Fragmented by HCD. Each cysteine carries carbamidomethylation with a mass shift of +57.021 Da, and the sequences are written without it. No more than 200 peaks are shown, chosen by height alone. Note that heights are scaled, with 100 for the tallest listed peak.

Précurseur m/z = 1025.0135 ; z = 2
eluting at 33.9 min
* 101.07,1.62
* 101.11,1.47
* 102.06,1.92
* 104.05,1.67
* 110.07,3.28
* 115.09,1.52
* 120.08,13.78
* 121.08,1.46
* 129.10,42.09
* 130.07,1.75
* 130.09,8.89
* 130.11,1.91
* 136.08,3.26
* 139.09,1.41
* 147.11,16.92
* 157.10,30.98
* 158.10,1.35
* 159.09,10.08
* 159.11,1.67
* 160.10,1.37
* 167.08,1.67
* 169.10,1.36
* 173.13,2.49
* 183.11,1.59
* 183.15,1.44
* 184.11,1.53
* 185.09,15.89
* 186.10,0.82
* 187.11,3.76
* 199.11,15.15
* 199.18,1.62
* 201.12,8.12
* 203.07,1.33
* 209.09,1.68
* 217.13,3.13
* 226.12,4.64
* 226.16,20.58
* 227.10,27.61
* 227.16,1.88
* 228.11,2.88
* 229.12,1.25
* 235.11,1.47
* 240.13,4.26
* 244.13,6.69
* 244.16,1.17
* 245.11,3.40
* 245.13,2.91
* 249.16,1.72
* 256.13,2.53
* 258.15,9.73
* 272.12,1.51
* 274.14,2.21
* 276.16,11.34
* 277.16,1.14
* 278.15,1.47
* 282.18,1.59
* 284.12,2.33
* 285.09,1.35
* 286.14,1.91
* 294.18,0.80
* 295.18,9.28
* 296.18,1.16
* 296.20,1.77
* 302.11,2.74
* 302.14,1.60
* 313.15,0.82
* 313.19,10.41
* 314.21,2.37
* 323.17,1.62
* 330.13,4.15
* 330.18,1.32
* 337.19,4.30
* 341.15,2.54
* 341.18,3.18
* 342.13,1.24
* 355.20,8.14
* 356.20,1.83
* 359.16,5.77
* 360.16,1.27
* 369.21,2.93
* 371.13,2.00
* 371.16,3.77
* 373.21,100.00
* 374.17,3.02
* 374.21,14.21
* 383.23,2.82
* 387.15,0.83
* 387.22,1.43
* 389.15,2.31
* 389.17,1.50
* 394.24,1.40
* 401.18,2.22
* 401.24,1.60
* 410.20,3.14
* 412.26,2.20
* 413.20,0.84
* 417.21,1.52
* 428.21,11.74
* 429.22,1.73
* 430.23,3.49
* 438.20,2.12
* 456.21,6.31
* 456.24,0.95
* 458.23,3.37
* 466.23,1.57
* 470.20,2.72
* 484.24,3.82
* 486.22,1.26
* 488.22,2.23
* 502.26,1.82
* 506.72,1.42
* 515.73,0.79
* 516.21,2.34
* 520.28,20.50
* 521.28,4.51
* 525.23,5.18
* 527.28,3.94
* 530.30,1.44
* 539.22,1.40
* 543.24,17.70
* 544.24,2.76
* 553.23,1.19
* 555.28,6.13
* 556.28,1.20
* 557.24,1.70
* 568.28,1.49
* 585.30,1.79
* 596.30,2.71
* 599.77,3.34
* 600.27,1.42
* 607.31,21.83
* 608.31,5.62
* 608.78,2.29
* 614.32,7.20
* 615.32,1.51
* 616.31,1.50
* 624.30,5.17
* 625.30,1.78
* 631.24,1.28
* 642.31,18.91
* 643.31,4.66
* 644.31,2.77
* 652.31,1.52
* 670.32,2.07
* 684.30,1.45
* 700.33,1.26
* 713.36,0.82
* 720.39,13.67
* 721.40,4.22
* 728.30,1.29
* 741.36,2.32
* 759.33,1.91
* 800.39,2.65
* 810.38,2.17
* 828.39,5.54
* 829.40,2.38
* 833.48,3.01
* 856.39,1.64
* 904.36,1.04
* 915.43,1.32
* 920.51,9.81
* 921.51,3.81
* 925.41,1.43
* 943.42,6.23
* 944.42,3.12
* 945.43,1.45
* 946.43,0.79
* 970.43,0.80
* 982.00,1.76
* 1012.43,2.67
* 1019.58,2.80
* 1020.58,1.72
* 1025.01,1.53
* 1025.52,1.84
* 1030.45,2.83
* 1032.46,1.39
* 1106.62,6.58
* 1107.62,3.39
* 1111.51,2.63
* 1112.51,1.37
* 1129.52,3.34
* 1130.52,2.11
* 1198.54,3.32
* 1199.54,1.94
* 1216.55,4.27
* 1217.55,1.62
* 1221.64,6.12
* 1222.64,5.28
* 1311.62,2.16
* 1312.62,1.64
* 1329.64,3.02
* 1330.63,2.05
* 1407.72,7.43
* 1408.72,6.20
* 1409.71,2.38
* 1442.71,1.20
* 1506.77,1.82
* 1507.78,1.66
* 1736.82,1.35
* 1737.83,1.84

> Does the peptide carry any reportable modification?
No, none.

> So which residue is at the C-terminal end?
Lysine, i.e. K.

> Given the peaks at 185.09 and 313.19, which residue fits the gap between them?
The gap equals 128.10 and corresponds to lysine (K), which has a residue mass of 128.09.

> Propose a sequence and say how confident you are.
  SPKDDVWDSVSIISFPEK (prob. 99%)

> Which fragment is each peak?
m/z 101.11: immonium K
m/z 102.06: immonium E
m/z 120.08: immonium F
m/z 121.08: immonium F M+1
m/z 129.10: y_1-18
m/z 130.09: y_1-17
m/z 130.11: y_1-18 M+1
m/z 147.11: y_1
m/z 157.10: a_2
m/z 158.10: a_2 M+1
m/z 159.09: immonium W
m/z 159.11: int SV-28
m/z 160.10: immonium W M+1
m/z 167.08: b_2-18
m/z 169.10: int SV-18
m/z 173.13: int SI-28
m/z 183.11: int SI-18
m/z 185.09: b_2
m/z 186.10: b_2 M+1
m/z 187.11: int SV
m/z 199.11: int PE-28
m/z 201.12: int SI
m/z 203.07: int DS
m/z 209.09: int PE-18
m/z 217.13: int FP-28
m/z 226.16: int PK
m/z 227.10: int PE
m/z 227.16: int PK M+1
m/z 228.11: int PE M+1
m/z 235.11: int SF
m/z 244.13: int KD
m/z 245.13: int FP
m/z 256.13: int SVS-18
m/z 258.15: y_2-18
m/z 274.14: int SVS
m/z 276.16: y_2
m/z 284.12: int DSV-18
m/z 295.18: b_3-18
m/z 296.18: b_3-18 M+1
m/z 296.20: int SII-18
m/z 302.11: int WD
m/z 302.14: int DSV
m/z 313.19: b_3
m/z 314.21: int SII
m/z 330.13: int DDV
m/z 341.18: int PKD
m/z 355.20: y_3-18
m/z 356.20: y_3-18 M+1
m/z 359.16: int KDD
m/z 360.16: int KDD M+1
m/z 371.13: int WDS-18
m/z 373.21: y_3
m/z 374.17: int FPE
m/z 374.21: y_3 M+1
m/z 387.22: int SVSI
m/z 389.15: int WDS
m/z 389.17: int DSVS
m/z 401.18: int DVW
m/z 401.24: int SIIS
m/z 410.20: b_4-18
m/z 428.21: b_4
m/z 429.22: b_4 M+1
m/z 456.21: int PKDD
m/z 458.23: int KDDV
m/z 488.22: int VWDS
m/z 502.26: y_4-18
m/z 506.72: b_9-18^2
m/z 515.73: b_9^2
m/z 516.21: int DDVW
m/z 520.28: y_4
m/z 521.28: y_4 M+1
m/z 525.23: b_5-18
m/z 543.24: b_5
m/z 544.24: b_5 M+1
m/z 555.28: int PKDDV
m/z 556.28: int PKDDV M+1
m/z 599.77: b_11-18^2
m/z 600.27: b_11-18^2 M+1
m/z 607.31: y_5
m/z 608.31: y_5 M+1
m/z 608.78: b_11^2
m/z 614.32: a_6
m/z 615.32: a_6 M+1
m/z 624.30: b_6-18
m/z 625.30: b_6-18 M+1
m/z 642.31: b_6
m/z 643.31: b_6 M+1
m/z 720.39: y_6
m/z 721.40: y_6 M+1
m/z 741.36: int PKDDVW
m/z 800.39: a_7
m/z 810.38: b_7-18
m/z 828.39: b_7
m/z 829.40: b_7 M+1
m/z 833.48: y_7
m/z 915.43: a_8
m/z 920.51: y_8
m/z 921.51: y_8 M+1
m/z 925.41: b_8-18
m/z 943.42: b_8
m/z 944.42: b_8 M+1
m/z 945.43: b_8 M+2
m/z 946.43: b_8 M+3
m/z 1012.43: b_9-18
m/z 1019.58: y_9
m/z 1020.58: y_9 M+1
m/z 1025.01: parent^2
m/z 1025.52: parent^2 M+1
m/z 1030.45: b_9
m/z 1106.62: y_10
m/z 1107.62: y_10 M+1
m/z 1111.51: b_10-18
m/z 1112.51: b_10-18 M+1
m/z 1129.52: b_10
m/z 1130.52: b_10 M+1
m/z 1198.54: b_11-18
m/z 1199.54: b_11-18 M+1
m/z 1216.55: b_11
m/z 1217.55: b_11 M+1
m/z 1221.64: y_11
m/z 1222.64: y_11 M+1
m/z 1311.62: b_12-18
m/z 1312.62: b_12-18 M+1
m/z 1329.64: b_12
m/z 1407.72: y_12
m/z 1408.72: y_12 M+1
m/z 1442.71: b_13
m/z 1736.82: y_15
m/z 1737.83: y_15 M+1

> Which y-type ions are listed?
y1, y2, y3, y4, y5, y6, y7, y8, y9, y10, y11, y12 and y15.

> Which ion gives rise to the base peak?
The peak at m/z 373.21 is y_3: the last 3 residues (PEK), charge 1+.

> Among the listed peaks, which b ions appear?
b2, b3, b4, b5, b6, b7, b8, b9, b10, b11, b12 and b13.

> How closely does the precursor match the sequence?
The expected m/z is 1025.0124, making the error +1.1 ppm.